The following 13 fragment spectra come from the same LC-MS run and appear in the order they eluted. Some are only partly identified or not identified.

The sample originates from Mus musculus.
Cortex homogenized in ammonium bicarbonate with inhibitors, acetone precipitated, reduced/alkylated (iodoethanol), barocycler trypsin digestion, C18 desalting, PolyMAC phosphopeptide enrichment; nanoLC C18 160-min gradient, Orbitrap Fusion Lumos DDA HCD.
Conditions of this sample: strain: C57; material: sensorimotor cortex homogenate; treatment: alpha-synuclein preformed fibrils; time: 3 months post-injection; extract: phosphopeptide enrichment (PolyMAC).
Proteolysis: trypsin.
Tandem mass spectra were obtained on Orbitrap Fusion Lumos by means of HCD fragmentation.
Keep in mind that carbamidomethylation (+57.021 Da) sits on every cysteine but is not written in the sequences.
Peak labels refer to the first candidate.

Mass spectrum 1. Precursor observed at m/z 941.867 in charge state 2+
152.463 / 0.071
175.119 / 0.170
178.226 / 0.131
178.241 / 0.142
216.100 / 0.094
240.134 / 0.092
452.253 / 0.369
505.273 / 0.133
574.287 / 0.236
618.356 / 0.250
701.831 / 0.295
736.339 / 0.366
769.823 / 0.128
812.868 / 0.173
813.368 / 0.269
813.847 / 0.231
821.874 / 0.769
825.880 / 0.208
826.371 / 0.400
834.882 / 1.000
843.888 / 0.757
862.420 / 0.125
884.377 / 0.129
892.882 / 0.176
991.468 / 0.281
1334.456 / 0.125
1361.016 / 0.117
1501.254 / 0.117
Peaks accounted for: 175.119: y_1+, 216.100: b_2+, 452.253: y_8++, 505.273: y_5+, 574.287: y_10++, 618.356: y_6+, 701.831: y_13-H3PO4++, 892.882: parent-H3PO4++
Ranked matches:
1. NTS(+79.97)AS(+79.97)DEDERLSVGSR (high)
Cleavages seen: 6 of 15

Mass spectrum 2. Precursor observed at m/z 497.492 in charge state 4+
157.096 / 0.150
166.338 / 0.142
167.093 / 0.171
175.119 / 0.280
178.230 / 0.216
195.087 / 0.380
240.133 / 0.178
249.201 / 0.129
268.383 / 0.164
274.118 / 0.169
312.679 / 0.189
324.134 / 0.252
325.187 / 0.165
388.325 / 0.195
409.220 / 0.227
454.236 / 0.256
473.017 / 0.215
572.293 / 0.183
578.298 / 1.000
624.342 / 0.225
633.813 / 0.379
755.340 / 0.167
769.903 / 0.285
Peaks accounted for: 157.096: b_2+, 175.119: y_1+, 312.679: y_5++, 409.220: y_3+, 454.236: y_8-H3PO4++, 624.342: y_5+, 755.340: b_7+, 769.903: y_13-H3PO4++
Ranked matches:
1. GVGHEFQKVS(+79.97)VDKSFSR (high)
2. GVGHEFQKVSVDKS(+79.97)FSR (very low)
The doubt is over which residue is modified.
Cleavages seen: 5 of 16

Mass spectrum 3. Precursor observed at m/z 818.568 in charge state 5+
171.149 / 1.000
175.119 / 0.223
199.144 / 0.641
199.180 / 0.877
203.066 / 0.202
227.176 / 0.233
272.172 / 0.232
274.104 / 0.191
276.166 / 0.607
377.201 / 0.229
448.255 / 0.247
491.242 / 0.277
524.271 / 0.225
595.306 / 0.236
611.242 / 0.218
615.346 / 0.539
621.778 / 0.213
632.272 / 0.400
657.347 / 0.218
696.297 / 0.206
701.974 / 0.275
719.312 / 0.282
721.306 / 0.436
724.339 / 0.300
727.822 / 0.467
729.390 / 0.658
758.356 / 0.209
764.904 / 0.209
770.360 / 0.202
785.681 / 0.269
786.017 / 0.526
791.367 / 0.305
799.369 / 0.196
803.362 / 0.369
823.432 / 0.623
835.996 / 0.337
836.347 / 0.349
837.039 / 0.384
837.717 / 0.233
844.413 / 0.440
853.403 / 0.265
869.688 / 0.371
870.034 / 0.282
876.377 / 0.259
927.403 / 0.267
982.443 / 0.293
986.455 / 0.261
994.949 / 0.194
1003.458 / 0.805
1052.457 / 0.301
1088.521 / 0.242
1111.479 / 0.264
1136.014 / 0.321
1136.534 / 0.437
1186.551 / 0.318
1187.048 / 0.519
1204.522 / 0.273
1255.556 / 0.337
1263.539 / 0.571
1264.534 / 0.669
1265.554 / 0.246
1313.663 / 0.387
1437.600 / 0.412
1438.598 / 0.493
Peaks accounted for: 175.119: y_1+, 199.180: a_2+, 227.176: b_2+, 274.104: int. GES, 276.166: y_2+, 491.242: y_8++, 615.346: y_5+, 621.778: y_10++, 701.974: y_17+++, 719.312: y_12-NH3++, 727.822: y_12++, 729.390: y_6+, 844.413: y_7+, 869.688: y_22+++, 1003.458: y_17-H3PO4++, 1052.457: y_17++, 1204.522: y_21-H3PO4++, 1437.600: y_12-NH3+, 1438.598: y_25-H2O++
Ranked matches:
1. IISAHGCKVDNSSLTGESEPQTRS(+79.97)PDCTHDNPLETR (moderate)
2. IISAHGCKVDNSSLTGESEPQT(+79.97)RSPDCTHDNPLETR (very low)
The doubt is over which residue is modified.

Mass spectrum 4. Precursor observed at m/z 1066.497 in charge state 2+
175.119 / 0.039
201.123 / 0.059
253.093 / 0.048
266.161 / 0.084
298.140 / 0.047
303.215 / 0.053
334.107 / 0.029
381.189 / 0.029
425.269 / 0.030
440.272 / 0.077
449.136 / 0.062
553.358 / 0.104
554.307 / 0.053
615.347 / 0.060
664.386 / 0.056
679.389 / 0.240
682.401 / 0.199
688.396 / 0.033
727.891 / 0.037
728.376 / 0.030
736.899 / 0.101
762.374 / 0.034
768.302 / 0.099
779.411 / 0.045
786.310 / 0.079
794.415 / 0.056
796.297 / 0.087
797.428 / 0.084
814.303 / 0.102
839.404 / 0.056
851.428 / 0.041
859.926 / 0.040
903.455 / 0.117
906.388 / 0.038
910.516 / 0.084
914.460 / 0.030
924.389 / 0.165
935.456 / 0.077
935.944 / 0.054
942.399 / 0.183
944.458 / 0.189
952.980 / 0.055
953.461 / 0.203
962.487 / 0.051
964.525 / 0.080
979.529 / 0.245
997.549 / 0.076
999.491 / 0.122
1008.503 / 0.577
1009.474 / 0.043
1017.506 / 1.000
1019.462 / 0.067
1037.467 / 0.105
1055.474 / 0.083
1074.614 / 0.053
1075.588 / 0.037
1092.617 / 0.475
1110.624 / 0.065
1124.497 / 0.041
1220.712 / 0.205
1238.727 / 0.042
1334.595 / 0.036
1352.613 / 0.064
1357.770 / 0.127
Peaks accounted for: 201.123: a_2+, 253.093: int. DH, 266.161: int. HK, 298.140: b_3-H2O+, 303.215: y_2+, 334.107: int. SMD, 381.189: int. DHK, 440.272: y_3+, 449.136: int. SMDD, 553.358: y_4+, 664.386: y_5-H2O+, 679.389: y_11-H3PO4++, 682.401: y_5+, 728.376: y_11++, 736.899: y_12-H3PO4++, 779.411: y_6-H2O+, 786.310: a_7+, 794.415: y_13-H3PO4++, 796.297: b_7-H2O+, 797.428: y_6+, 814.303: b_7+, 859.926: y_14-H3PO4++, 903.455: y_15-H3PO4++, 906.388: b_15-H2O++, 910.516: y_7+, 924.389: b_8-H2O+, 942.399: b_8+, 944.458: b_16-H3PO4++, 952.980: y_16-H3PO4++, 979.529: y_8-H3PO4+, 1017.506: parent-H3PO4++, 1037.467: b_9-H2O+, 1055.474: b_9+, 1092.617: y_9-H3PO4+, 1124.497: b_10-H3PO4+, 1220.712: y_10-H3PO4+, 1352.613: b_12-H3PO4+, 1357.770: y_11-H3PO4+
Ranked matches:
1. EVSMDDHKLS(+79.97)LDELHRK (very high)
Cleavages seen: 10 of 16

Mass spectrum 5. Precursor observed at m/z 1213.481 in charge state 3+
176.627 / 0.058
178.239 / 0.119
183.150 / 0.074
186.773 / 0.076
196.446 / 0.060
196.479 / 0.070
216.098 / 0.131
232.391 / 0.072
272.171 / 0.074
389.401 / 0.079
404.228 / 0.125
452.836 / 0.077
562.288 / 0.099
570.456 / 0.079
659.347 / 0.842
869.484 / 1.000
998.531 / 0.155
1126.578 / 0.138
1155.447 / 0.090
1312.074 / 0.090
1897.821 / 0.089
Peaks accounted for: 216.098: b_2+, 404.228: y_4+, 562.288: y_6+, 659.347: y_7+, 869.484: y_9+, 998.531: y_10+, 1126.578: y_11+, 1155.447: b_10+
Ranked matches:
1. SQSELDDQHDYDS(+79.97)VAS(+79.97)DEDTDQEPLPSAGATR (very low)
2. SQSELDDQHDY(+79.97)DS(+79.97)VASDEDTDQEPLPSAGATR (very low)
3. SQSELDDQHDY(+79.97)DSVAS(+79.97)DEDTDQEPLPSAGATR (very low)
4. SQSELDDQHDYDS(+79.97)VASDEDT(+79.97)DQEPLPSAGATR (very low)
The doubt is over which residue is modified.

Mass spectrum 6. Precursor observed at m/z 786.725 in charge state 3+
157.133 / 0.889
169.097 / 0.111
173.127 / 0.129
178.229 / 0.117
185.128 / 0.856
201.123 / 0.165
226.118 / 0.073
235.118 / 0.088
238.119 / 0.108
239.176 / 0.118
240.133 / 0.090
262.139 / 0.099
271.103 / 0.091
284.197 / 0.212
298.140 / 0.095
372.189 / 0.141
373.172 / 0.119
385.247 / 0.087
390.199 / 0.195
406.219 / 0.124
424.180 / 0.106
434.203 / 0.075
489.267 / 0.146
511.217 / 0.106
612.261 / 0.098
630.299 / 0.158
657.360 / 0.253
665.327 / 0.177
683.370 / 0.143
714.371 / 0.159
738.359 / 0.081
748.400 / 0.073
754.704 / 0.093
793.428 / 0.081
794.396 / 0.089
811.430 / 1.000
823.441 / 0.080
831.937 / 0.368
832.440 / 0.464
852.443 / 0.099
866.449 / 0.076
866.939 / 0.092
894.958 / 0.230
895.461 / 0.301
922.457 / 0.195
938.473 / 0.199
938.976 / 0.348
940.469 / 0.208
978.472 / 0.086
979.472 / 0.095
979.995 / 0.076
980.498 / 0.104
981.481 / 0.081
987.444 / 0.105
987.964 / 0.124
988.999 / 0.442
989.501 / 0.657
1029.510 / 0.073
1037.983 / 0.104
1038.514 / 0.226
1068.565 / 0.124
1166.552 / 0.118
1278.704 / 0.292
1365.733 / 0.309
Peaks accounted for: 157.133: a_2+, 169.097: int. PA, 173.127: int. VT-CO, 185.128: b_2+, 201.123: int. VT, 226.118: int. GPA, 262.139: y_2+, 284.197: b_3+, 298.140: int. PAE, 372.189: y_3-H2O+, 373.172: y_3-NH3+, 385.247: b_4+, 390.199: y_3+, 406.219: y_8++, 489.267: y_4+, 657.360: y_6+, 683.370: y_13++, 714.371: y_7+, 794.396: y_8-NH3+, 811.430: y_8+, 831.937: y_16++, 832.440: y_16++ M+1, 866.449: y_17-H3PO4++, 894.958: y_18-H3PO4++, 895.461: y_18-H3PO4++ M+1, 922.457: y_9-H2O+, 938.473: y_19-H3PO4++, 938.976: y_19-H3PO4++ M+1, 940.469: y_9+, 988.999: y_20-H3PO4++, 989.501: y_20-H3PO4++ M+1, 1037.983: y_20++, 1068.565: y_10+, 1278.704: y_12+, 1365.733: y_13+
Ranked matches:
1. ALVTSGS(+79.97)PAESPLKEPGPAVQDK (very high)
Cleavages seen: 14 of 22

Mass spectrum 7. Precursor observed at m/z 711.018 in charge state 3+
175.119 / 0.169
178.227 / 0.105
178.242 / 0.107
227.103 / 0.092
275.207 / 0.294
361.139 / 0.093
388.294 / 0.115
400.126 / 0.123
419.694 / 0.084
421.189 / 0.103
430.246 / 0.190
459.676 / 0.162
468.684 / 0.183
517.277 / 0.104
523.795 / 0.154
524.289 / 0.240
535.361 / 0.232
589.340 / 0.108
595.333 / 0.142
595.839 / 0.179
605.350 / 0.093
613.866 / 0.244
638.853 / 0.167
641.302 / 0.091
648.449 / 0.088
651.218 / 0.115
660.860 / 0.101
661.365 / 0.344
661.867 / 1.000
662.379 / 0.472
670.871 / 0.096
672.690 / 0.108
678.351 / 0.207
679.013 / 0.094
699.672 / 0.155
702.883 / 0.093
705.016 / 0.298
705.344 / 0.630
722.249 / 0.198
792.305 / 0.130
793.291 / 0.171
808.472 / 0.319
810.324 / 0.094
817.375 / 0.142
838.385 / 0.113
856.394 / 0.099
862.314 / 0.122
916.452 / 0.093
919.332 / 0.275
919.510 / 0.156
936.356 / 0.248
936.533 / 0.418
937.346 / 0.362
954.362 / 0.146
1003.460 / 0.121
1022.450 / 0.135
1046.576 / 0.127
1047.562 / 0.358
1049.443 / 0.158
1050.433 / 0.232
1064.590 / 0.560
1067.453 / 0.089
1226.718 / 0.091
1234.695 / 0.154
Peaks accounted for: 275.207: y_2+, 361.139: b_6-H2O++, 388.294: y_3+, 421.189: int. CLF, 468.684: b_9-H2O++, 524.289: y_8-NH3++, 535.361: y_4+, 589.340: y_9++, 641.302: b_6-H3PO4+, 648.449: y_5+, 651.218: b_5-NH3+, 661.365: y_11++, 678.351: parent-H3PO4+++, 705.016: parent-H2O+++, 705.344: parent-NH3+++, 722.249: b_6-NH3+, 792.305: b_7-H2O+, 793.291: b_7-NH3+, 808.472: y_6+, 810.324: b_7+, 856.394: b_9-H3PO4+, 919.510: y_7-NH3+, 936.356: b_9-H2O+, 936.533: y_7+, 937.346: b_9-NH3+, 954.362: b_9+, 1047.562: y_8-NH3+, 1049.443: b_10-H2O+, 1050.433: b_10-NH3+, 1064.590: y_8+, 1067.453: b_10+, 1234.695: y_10+
Ranked matches:
1. QRSS(+79.97)EAASGIQQCLFLKK (low)
2. QRS(+79.97)SEAASGIQQCLFLKK (low)
The doubt is over which residue is modified.

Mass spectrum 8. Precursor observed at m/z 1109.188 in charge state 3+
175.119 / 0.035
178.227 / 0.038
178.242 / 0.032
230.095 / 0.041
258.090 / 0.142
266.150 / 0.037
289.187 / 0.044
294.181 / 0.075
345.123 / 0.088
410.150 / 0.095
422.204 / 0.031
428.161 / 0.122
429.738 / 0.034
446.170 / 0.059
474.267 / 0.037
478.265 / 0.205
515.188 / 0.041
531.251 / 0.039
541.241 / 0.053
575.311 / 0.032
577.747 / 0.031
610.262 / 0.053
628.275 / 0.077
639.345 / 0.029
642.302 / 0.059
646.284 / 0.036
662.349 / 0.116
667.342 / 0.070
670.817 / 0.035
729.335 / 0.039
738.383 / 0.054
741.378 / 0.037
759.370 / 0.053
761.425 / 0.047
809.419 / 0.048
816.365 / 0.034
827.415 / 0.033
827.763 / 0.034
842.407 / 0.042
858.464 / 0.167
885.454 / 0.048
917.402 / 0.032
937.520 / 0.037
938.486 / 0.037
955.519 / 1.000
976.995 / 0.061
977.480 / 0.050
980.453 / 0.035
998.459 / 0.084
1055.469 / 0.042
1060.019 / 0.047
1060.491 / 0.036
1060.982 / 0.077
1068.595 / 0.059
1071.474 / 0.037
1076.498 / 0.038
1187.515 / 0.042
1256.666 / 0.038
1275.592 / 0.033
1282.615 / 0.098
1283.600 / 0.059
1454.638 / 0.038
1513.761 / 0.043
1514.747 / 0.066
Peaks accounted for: 230.095: int. PC-CO, 258.090: int. PC, 266.150: int. PPA, 289.187: y_3+, 294.181: int. PPV, 345.123: int. SPC, 429.738: y_9++, 446.170: int. PCST, 474.267: y_5+, 478.265: y_10++, 575.311: y_6+, 628.275: b_6-H2O+, 646.284: b_6+, 662.349: y_7+, 759.370: b_7+, 761.425: y_8+, 842.407: b_8-H2O+, 858.464: y_9+, 937.520: y_10-H2O+, 938.486: y_10-NH3+, 955.519: y_10+, 976.995: y_20++, 1060.491: y_21++, 1068.595: y_11+, 1256.666: y_13+, 1275.592: b_13-H3PO4+, 1513.761: y_15+
Ranked matches:
1. ISPCSTLTSSTAS(+79.97)PPASSPCSTLPPVSTNAAAK (moderate)
2. ISPCSTLTSSTASPPASS(+79.97)PCSTLPPVSTNAAAK (very low)
The doubt is over which residue is modified.

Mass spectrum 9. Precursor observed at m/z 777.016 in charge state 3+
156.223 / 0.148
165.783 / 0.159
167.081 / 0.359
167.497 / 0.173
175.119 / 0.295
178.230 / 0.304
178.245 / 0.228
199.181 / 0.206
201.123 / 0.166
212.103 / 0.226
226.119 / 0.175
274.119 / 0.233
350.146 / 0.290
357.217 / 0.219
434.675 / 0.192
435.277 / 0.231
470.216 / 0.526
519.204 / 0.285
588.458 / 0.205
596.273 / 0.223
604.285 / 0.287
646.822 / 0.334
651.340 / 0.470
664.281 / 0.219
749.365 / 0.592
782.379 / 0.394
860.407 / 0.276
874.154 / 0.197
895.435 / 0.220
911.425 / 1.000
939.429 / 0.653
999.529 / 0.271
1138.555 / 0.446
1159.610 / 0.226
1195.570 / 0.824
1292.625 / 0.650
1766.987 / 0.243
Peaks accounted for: 175.119: y_1+, 212.103: int. PGG, 435.277: y_3+, 470.216: b_9-H3PO4++, 519.204: b_9++, 646.822: y_12++, 651.340: y_5+, 782.379: y_6+, 911.425: y_7+, 939.429: b_9-H3PO4+, 1138.555: y_10+, 1195.570: y_11+, 1292.625: y_12+
Ranked matches:
1. RKDS(+79.97)NGPSDPGGGIEMSEFIR (low)
2. RKDSNGPS(+79.97)DPGGGIEMSEFIR (very low)
The doubt is over which residue is modified.

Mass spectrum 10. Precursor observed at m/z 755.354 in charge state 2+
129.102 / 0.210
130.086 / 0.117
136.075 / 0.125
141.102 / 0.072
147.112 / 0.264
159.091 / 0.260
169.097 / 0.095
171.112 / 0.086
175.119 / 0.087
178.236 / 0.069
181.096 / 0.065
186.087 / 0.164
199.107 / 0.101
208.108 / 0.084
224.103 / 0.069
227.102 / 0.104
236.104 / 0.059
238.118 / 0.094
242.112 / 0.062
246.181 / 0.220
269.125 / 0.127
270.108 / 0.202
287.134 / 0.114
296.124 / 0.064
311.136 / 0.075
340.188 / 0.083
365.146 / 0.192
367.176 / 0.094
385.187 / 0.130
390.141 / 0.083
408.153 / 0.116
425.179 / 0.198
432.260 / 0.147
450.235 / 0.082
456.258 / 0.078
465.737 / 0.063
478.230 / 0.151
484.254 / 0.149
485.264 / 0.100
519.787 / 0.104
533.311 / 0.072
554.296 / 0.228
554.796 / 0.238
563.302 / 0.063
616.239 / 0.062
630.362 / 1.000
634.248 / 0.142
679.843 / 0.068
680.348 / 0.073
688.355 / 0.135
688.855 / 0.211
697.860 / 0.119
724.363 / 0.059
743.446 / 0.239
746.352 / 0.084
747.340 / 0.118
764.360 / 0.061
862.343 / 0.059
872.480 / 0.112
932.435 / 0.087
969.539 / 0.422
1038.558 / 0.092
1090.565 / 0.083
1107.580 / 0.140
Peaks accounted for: 129.102: y_1-H2O+, 130.086: y_1-NH3+, 147.112: y_1+, 159.091: W immonium, 171.112: int. PT-CO, 181.096: int. PT-H2O, 186.087: b_2+, 199.107: int. PT, 227.102: int. PE, 246.181: y_2+, 269.125: b_3-H2O+, 270.108: b_3-NH3+, 287.134: b_3+, 340.188: int. PEL, 367.176: int. PTW-H2O, 385.187: int. PTW, 432.260: y_3+, 484.254: int. PTWV, 519.787: y_9-H3PO4++, 533.311: y_4+, 563.302: y_10-H3PO4++, 630.362: y_5+, 724.363: int. PELPTW, 743.446: y_6+, 746.352: parent-H2O++, 862.343: b_8-H2O+, 872.480: y_7+, 969.539: y_8+, 1038.558: y_9-H3PO4+
Ranked matches:
1. QGTSS(+79.97)PELPTWVK (very high)
Cleavages seen: 10 of 12

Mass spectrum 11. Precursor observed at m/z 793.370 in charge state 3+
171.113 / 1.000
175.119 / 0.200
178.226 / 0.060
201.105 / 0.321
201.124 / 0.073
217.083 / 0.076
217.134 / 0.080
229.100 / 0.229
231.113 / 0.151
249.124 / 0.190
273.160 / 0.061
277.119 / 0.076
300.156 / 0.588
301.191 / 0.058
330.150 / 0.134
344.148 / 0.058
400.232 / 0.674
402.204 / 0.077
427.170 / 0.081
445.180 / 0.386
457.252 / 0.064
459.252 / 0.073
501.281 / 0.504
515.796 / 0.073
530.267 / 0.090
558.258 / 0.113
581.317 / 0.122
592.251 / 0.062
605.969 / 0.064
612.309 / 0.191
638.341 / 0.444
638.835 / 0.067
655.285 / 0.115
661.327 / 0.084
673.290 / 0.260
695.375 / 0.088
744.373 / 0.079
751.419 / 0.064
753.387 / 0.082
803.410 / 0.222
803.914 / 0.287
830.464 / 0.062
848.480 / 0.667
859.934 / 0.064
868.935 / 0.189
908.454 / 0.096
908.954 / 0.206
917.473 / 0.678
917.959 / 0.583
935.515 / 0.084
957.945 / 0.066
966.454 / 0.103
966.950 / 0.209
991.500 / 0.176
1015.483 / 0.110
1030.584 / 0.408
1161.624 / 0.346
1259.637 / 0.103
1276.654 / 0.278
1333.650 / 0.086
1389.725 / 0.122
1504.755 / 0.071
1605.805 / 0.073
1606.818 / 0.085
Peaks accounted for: 171.113: b_2+, 175.119: y_1+, 201.105: int. PM-CO, 217.083: int. TD, 229.100: int. PM, 249.124: int. EF-CO, 277.119: int. EF, 300.156: b_3+, 330.150: int. PMT, 344.148: int. DLD, 400.232: y_3+, 445.180: int. PMTD, 459.252: y_8-H3PO4++, 501.281: y_4+, 515.796: y_9-H3PO4++, 558.258: int. PMTDL, 581.317: y_10-H3PO4++, 638.341: y_5+, 638.835: y_11-H3PO4++, 673.290: int. PMTDLD, 695.375: y_12-H3PO4++, 751.419: y_6+, 803.410: y_14-H3PO4++, 803.914: y_14-H3PO4++ M+1, 830.464: y_7-H2O+, 848.480: y_7+, 868.935: y_15-H3PO4++, 957.945: y_16-NH3++, 966.454: y_16++, 966.950: y_16++ M+1, 1015.483: y_8+, 1030.584: y_9-H3PO4+, 1161.624: y_10-H3PO4+, 1276.654: y_11-H3PO4+, 1389.725: y_12-H3PO4+, 1504.755: y_13-H3PO4+, 1605.805: y_14-H3PO4+, 1606.818: y_14-H3PO4+ M+1
Ranked matches:
1. GLEFPMTDLDMLS(+79.97)PIHTPQR (very high)
Cleavages seen: 10 of 19

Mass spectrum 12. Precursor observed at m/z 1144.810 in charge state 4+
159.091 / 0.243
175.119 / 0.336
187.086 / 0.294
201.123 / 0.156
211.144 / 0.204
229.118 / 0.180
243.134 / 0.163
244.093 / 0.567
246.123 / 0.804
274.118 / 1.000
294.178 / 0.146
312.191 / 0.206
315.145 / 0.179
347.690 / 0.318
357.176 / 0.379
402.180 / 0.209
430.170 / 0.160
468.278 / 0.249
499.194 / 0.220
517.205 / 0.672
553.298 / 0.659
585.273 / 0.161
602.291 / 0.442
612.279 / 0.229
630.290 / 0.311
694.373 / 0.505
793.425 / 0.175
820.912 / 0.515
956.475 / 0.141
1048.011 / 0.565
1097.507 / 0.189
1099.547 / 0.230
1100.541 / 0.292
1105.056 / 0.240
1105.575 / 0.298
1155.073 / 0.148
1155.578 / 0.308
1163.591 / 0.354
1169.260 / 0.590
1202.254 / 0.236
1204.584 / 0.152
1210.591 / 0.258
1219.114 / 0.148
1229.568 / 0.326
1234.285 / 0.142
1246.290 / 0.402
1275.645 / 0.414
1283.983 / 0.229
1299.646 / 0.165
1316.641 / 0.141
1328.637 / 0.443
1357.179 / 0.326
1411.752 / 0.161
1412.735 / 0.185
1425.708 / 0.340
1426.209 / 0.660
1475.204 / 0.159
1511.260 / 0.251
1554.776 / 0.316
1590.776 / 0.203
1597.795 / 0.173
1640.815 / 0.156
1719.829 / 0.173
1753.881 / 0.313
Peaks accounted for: 159.091: W immonium, 175.119: y_1+, 201.123: int. DL-CO, 211.144: int. PL, 229.118: int. DL, 243.134: int. IE, 244.093: int. QD, 246.123: a_2+, 274.118: b_2+, 312.191: int. TPL, 315.145: int. WQ, 347.690: y_5++, 357.176: int. QDL, 402.180: b_3+, 430.170: int. WQD, 468.278: y_3+, 499.194: b_4-H2O+, 517.205: b_4+, 553.298: y_10-H3PO4++, 602.291: y_10++, 612.279: b_5-H2O+, 630.290: b_5+, 694.373: y_5+, 820.912: y_15-H3PO4++, 956.475: b_17-NH3++, 1048.011: y_19-H3PO4++, 1105.575: y_10-H3PO4+, 1155.073: y_21-H3PO4++, 1155.578: y_21-H3PO4++ M+1, 1219.114: y_22-H3PO4++, 1275.645: y_23-H3PO4++, 1357.179: y_24-H3PO4++, 1425.708: y_25-H3PO4++, 1426.209: y_25-H3PO4++ M+1, 1597.795: y_29-H3PO4++, 1640.815: y_15-H3PO4+
Ranked matches:
1. SWQDLIETPLTSSGLHYLQTLPLEDSVFSDSAAIS(+79.97)PEHRR (low)
2. SWQDLIETPLTSSGLHYLQTLPLEDSVFSDS(+79.97)AAISPEHRR (very low)
The doubt is over which residue is modified.

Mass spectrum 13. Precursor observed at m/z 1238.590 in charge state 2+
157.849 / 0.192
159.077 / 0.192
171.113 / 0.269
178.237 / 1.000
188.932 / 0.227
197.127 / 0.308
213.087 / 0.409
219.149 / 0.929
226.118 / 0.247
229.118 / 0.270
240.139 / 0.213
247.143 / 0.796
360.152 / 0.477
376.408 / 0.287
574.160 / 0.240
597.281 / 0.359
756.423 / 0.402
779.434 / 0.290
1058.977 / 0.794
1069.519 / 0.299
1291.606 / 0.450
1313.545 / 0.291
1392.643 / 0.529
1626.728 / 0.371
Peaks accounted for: 219.149: a_2+, 247.143: b_2+, 360.152: int. PDF, 597.281: y_5+, 1058.977: y_18++, 1291.606: y_11+, 1392.643: y_12+, 1626.728: y_14+
Ranked matches:
1. FVIPDFMSFTSHIDELYESAK (high)
Cleavages seen: 6 of 20